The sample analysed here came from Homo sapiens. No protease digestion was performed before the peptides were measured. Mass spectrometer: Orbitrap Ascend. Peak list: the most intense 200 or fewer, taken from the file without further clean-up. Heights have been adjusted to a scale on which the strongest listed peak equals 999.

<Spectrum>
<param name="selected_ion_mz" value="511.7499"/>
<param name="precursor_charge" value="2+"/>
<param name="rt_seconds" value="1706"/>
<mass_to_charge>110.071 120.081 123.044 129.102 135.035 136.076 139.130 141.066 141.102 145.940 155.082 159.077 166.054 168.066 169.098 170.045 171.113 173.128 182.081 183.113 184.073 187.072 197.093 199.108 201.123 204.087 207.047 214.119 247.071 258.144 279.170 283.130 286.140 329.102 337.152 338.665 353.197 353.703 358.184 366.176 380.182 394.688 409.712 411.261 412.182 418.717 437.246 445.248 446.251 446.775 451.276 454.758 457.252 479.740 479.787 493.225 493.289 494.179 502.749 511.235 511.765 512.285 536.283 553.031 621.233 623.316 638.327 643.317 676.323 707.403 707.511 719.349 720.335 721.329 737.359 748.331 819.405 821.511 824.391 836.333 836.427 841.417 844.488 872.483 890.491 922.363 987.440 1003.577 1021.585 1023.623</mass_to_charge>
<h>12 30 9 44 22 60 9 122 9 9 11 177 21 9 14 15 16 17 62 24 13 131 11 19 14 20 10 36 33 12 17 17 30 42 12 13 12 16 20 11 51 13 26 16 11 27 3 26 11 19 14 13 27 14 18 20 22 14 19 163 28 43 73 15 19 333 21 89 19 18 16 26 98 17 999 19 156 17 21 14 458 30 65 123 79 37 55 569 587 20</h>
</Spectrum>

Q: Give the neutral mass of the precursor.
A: Subtract 1.00728 from the m/z and multiply the result by 2: 1021.485 Da.

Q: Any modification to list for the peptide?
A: No modification to report.

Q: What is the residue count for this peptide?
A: A total of 9 residues.

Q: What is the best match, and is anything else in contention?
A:
1. GEVNSRPTY (99%)

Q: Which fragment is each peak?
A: 136.076 immonium Y | 159.077 a_2 | 171.113 int PT-CO | 182.081 y_1 | 187.072 b_2 | 199.108 int PT | 214.119 int VN | 258.144 a_3 | 283.130 y_2 | 286.140 b_3 | 358.184 int NSR | 380.182 y_3 | 409.712 y_7-H2O++ | 418.717 y_7++ | 457.252 int VNSR | 502.749 prec-H2O++ | 536.283 y_4 | 623.316 y_5 | 643.317 b_6 | 719.349 y_6-H2O | 720.335 y_6-NH3 | 737.359 y_6 | 819.405 y_7-NH3 | 824.391 b_8-NH3 | 836.427 y_7 | 841.417 b_8

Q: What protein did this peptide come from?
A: Lysine-rich coiled-coil protein 1 (KRCC1, Q9NPI7), residues 48 to 56.